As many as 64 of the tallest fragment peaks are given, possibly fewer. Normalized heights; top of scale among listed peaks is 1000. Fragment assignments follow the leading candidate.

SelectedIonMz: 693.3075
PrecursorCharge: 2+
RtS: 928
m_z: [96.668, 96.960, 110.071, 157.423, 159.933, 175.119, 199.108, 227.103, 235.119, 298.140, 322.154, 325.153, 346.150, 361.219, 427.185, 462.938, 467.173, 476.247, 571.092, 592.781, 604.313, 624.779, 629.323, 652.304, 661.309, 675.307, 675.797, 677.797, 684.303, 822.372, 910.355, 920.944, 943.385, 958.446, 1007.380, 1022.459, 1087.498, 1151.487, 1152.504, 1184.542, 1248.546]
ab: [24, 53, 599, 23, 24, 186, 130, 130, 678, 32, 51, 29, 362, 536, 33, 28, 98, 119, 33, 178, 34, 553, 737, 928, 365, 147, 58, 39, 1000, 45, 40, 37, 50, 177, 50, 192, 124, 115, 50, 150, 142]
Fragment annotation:
| m/z | ion |
|---|---|
| 175.119 | y1+ |
| 361.219 | y3+ |
| 476.247 | y4+ |
| 604.313 | y5+ |
| 822.372 | y7+ |
| 1022.459 | y9+ |
| 1151.487 | y10+ |
| 1248.546 | y11+ |
| 624.779 | y11++ |
| 235.119 | b2+ |
| 910.355 | b8+ |
| 1087.498 | y10-CH4SO+ |
| 592.781 | y11-CH4SO++ |
| 346.150 | b3-H2O+ |
| 1007.380 | b9-H2O+ |
| 661.309 | prec-CH4SO++ |
| 684.303 | prec-H2O++ |
| 199.108 | internal PE-CO |
| 227.103 | internal PE |
| 298.140 | internal PEA |
| 427.185 | internal PEAE |
| 110.071 | imm H |
Possible peptides: {"HPEAEM[Oxidation]AQN[Deamidated]SVR": "99%"}
Share of listed intensity explained: 67%
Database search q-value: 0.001
Species: Homo sapiens
Order not fixed by the main ion series: A4-E5, M6-A7, S10-V11

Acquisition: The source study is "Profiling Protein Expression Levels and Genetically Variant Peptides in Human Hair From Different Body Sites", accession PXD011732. organism=Homo sapiens. Protein digestion was performed with trypsin. MS2 spectra: HCD, acquired on Q Exactive.